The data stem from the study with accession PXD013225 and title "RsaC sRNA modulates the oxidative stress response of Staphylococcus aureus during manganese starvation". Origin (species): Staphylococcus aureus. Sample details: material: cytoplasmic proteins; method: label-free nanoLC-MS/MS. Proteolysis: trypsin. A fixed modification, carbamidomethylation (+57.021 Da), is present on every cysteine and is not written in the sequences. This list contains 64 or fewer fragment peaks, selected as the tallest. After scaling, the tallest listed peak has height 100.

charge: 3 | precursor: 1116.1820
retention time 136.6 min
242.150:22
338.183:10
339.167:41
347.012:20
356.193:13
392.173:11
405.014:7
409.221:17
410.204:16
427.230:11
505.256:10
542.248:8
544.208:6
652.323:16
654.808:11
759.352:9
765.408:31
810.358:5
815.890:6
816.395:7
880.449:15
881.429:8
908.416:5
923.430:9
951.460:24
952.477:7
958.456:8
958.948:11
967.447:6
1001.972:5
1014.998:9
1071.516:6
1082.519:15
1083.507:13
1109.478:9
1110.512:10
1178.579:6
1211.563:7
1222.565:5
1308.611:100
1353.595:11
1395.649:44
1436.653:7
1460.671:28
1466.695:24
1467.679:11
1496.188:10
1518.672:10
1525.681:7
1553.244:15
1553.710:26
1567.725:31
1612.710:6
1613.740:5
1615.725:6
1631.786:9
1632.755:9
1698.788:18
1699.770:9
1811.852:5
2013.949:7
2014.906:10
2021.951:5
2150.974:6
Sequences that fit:
1) QLNAPSDIEVEHSDIMTASPEMADLFICGR	near certain
Formula: C141H224N38O50S3; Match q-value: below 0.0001; Precursor neutral mass: 3345.524 Da
Peaks accounted for: {"392.173": "y3", "505.256": "y4", "652.323": "y5", "765.408": "y6", "880.449": "y7", "951.460": "y8", "1082.519": "y9", "1211.563": "y10", "1308.611": "y11", "654.808": "y11^2", "1395.649": "y12", "1466.695": "y13", "1567.725": "y14", "1698.788": "y15", "1811.852": "y16", "2150.974": "y19", "1460.671": "y26^2", "1496.188": "y27^2", "242.150": "b2", "356.193": "b3", "427.230": "b4", "338.183": "b3-H2O", "339.167": "b3-NH3", "409.221": "b4-H2O", "410.204": "b4-NH3", "1178.579": "b11-H2O", "1518.672": "b14-NH3", "759.352": "b14-H2O^2", "815.890": "b15-H2O^2", "816.395": "b15-NH3^2", "967.447": "b18-H2O^2", "1110.512": "parent-NH3^3", "542.248": "PSDIE internal", "544.208": "PEMAD internal"}